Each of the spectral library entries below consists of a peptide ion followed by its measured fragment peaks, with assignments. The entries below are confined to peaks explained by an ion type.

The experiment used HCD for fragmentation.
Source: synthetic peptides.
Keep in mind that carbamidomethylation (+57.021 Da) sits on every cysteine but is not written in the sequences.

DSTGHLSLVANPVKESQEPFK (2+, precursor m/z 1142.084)
110.07 4 imm H
373.22 4 y3-H2O
391.23 68 y3
470.20 13 a5
498.19 32 b5
502.27 6 y4-H2O
520.28 9 y4
583.28 16 a6
611.28 45 b6
680.31 7 b7-H2O
698.31 20 b7
735.36 17 y6
783.40 6 a8
793.39 20 b8-H2O
811.40 27 b8
864.41 14 y7
882.46 8 b17++
893.49 8 y16++
910.46 48 b9
946.97 13 b18++
962.02 13 y17++
981.50 28 b10
990.53 14 y18++
992.50 14 y8
995.49 5 b19++
1041.06 9 y19++
1060.53 4 b20-NH3++
1067.55 4 a11
1069.03 8 b20++
1069.54 14 b20++ isotope
1078.54 9 b11-NH3
1084.57 43 y20++
1095.54 38 b11
1133.09 55 p-H2O++
1133.58 100 p-NH3++
1188.63 47 y10
1291.68 7 b13
1302.67 27 y11
1373.70 44 y12
1419.76 4 b14
1472.78 25 y13
1530.79 4 b15-H2O
1548.81 9 b15
1585.86 11 y14
1672.88 31 y15
1763.92 5 b17
1785.99 9 y16
1892.93 24 b18
Estimated confidence: very high, 99%

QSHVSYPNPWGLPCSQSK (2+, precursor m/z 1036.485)
234.14 5 y2
237.13 4 internal HV
335.15 9 b3-H2O
336.13 8 b3-NH3
353.16 15 b3
424.23 5 a4
434.22 6 b4-H2O
435.20 11 b4-NH3
449.23 7 y4
452.23 16 b4
521.25 5 b5-H2O
522.23 11 b5-NH3
539.25 7 b5
609.27 5 y5
674.33 4 a6
684.31 31 b6-H2O
685.29 9 b6-NH3
702.32 22 b6
706.32 100 y6
819.39 9 y7
876.43 24 y8
895.41 5 b8-H2O
896.40 9 b8-NH3
913.42 13 b8
928.94 26 y16++
972.45 7 y17++
1027.48 74 p-H2O++
1159.55 38 y10
1196.56 6 b10
1236.55 4 b11-NH3
1253.57 5 b11
1273.59 5 y11
1348.63 11 b12-H2O
1349.64 12 b12-NH3
1353.61 5 y12-NH3
1366.66 28 b12
1370.65 80 y12
1533.71 12 y13
1620.75 29 y14
1719.82 5 y15
Estimated confidence: very high, 99%